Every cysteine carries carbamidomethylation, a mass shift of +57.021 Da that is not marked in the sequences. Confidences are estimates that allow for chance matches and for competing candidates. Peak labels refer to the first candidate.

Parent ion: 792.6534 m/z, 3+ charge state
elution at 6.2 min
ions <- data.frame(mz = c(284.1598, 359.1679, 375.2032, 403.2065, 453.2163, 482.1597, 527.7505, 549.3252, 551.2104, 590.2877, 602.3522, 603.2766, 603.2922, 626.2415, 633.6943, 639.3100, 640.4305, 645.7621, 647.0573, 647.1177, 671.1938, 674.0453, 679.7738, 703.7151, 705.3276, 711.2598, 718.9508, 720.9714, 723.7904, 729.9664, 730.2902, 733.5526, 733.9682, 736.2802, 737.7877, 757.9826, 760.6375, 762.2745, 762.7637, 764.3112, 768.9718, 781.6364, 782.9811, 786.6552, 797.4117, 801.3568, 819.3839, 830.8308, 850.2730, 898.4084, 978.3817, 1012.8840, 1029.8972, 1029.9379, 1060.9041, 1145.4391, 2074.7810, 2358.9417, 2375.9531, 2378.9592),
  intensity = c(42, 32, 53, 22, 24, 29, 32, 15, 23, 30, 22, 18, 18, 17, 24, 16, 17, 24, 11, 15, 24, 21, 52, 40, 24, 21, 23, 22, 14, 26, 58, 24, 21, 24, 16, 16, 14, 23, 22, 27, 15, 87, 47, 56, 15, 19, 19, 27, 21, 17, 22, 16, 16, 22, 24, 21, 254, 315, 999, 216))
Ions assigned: 375.20 y3 +NNK | 603.29 y5 +NN | 359.17 y6++ +N | 2074.78 y18 | 729.97 y19+++ +L | 736.28 b13++ | 801.36 y7-NH3 | 978.38 y17-H2O++ | 284.16 b3-H2O | 786.66 p-H2O+++ | 2375.95 p
Top hit: STLTQNDHDNDDDSTNNNNNK
Posterior probability: 0.90
Chemical formula: C89H138N32O45
Monoisotopic mass: 2374.9494 Da
Precursor error: -4.6 ppm
Intensity explained: 48%
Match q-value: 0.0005
Residues whose order the peaks leave open: S1-T2, T4-D13, S14-T15, N19-K21

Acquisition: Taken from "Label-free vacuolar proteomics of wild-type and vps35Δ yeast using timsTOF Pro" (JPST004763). This sample is of Saccharomyces cerevisiae origin. Sample conditions: strain: BY4741; material: isolated vacuoles; genotype: vps35 deletion; time: stationary phase. enzyme=trypsin. The instrument in this experiment was timsTOF Pro.